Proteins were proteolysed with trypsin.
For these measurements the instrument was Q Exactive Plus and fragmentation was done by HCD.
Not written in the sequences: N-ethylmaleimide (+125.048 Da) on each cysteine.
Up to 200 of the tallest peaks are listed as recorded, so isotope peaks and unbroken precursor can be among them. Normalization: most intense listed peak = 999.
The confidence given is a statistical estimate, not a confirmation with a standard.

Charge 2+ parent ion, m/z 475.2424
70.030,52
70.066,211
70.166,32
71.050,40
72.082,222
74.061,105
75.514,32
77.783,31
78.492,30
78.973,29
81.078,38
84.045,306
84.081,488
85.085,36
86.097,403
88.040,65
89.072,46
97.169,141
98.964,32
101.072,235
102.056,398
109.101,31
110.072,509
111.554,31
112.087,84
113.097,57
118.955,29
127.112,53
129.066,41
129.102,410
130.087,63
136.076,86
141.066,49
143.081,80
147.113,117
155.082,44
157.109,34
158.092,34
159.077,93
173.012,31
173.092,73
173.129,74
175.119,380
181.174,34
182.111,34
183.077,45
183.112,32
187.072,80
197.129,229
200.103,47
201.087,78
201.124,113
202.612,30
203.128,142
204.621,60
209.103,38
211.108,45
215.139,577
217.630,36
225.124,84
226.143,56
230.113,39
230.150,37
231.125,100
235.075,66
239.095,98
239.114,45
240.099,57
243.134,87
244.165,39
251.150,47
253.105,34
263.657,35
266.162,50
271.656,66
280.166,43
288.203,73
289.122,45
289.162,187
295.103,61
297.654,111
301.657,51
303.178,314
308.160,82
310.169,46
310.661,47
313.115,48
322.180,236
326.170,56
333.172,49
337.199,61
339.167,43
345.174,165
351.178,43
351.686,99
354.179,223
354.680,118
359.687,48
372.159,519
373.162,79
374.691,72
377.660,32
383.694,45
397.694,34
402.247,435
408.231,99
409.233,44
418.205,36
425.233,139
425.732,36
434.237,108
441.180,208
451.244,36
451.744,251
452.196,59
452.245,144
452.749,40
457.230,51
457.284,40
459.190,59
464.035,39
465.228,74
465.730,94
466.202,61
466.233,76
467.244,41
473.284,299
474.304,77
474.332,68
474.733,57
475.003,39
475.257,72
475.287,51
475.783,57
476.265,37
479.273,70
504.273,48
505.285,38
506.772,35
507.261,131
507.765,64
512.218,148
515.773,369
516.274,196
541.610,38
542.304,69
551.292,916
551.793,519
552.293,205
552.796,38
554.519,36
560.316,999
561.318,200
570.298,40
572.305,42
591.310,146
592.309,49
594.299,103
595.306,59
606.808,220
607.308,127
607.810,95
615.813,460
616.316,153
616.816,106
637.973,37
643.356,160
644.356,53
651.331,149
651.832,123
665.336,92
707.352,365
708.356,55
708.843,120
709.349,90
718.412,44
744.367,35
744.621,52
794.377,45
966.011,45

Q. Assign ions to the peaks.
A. 175.119 is y1 | 303.178 is y2 | 402.247 is y3 | 473.284 is y4 | 560.316 is y5 | 707.352 is y6 | 354.179 is y6++ | 243.134 is b2 | 157.109 is y1-H2O | 158.092 is y1-NH3 | 542.304 is y5-H2O | 271.656 is y5-H2O++ | 643.356 is y6-CH4SO | 322.180 is y6-CH4SO++ | 345.174 is y6-H2O++ | 225.124 is b2-H2O | 326.170 is b3-CH4SO | 372.159 is b3-H2O | 459.190 is b4-H2O | 102.056 is a1 | 215.139 is a2 | 72.082 is immonium V | 84.045 is immonium E-H2O | 86.097 is immonium L/I | 101.072 is immonium Q | 112.087 is immonium R-NH3 | 354.680 is y6++ 13C | 373.162 is b3-H2O 13C | 561.318 is y5 13C | 644.356 is y6-CH4SO 13C | 708.356 is y6 13C

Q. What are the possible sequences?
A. EIM(ox)SAVQR
Probability correct: 99%
Another precursor seems to contribute: KHAAADAEAQSLRQENR/4 at m/z 474.49, with 266.162 is b2 | 289.162 is y2 | 337.199 is b3 | 418.205 is y3 | 479.273 is b5 | 594.299 is b6 | 665.336 is b7 | 794.377 is b8